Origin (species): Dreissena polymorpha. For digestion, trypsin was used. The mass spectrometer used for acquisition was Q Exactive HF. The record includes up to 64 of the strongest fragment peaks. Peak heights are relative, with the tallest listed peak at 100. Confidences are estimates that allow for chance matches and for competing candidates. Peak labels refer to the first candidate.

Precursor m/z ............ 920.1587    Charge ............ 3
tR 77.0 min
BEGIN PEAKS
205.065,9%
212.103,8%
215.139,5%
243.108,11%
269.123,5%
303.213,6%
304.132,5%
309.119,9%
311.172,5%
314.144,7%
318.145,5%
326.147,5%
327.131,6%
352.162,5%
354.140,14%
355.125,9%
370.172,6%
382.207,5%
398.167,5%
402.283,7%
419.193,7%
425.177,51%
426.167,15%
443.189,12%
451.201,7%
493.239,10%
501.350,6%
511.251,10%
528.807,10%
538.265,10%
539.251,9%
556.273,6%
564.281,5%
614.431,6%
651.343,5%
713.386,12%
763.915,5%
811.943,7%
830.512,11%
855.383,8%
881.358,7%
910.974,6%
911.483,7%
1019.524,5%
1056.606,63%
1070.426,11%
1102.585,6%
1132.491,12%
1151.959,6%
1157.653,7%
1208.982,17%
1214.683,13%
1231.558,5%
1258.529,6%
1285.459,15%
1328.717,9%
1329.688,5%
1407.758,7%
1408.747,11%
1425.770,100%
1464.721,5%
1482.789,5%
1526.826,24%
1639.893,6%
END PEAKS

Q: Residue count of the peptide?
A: 26 residues in total.

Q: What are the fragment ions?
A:
  205.065 int GM[Oxidation]
  212.103 int PN
  215.139 int IT
  243.108 int AGN
  269.123 int PNG
  303.213 y2
  304.132 int VGM[Oxidation]
  314.144 int AGNA
  354.140 b4-18
  355.125 b4-17
  370.172 int TPNG
  402.283 y3
  419.193 int GM[Oxidation]IT
  425.177 b5-18
  426.167 b5-17
  443.189 b5
  451.201 int FVGM[Oxidation]
  501.350 y4
  528.807 y9^2
  538.265 b6-18
  539.251 b6-17
  556.273 b6
  614.431 y5
  651.343 b7-18
  713.386 y13^2
  763.915 y14^2
  811.943 y15-17^2
  830.512 y7
  1056.606 y9
  1157.653 y10
  1214.683 y11
  1328.717 y12
  1407.758 y13-18
  1408.747 y13-17
  1425.770 y13
  1526.826 y14
  1639.893 y15

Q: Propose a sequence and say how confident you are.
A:
  EAGNAILFVGM[Oxidation]ITPNGTPESELVVKR: 0.90

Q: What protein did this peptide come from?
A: Filamin-A (DPMN_032751, A0A9D4RKE0), residues 786 to 811.

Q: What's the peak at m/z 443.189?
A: The ion observed at m/z 443.189 is b5. It represents the first 5 residues (EAGNA), charge 1+.

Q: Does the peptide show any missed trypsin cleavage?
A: Yes, 1: after K25.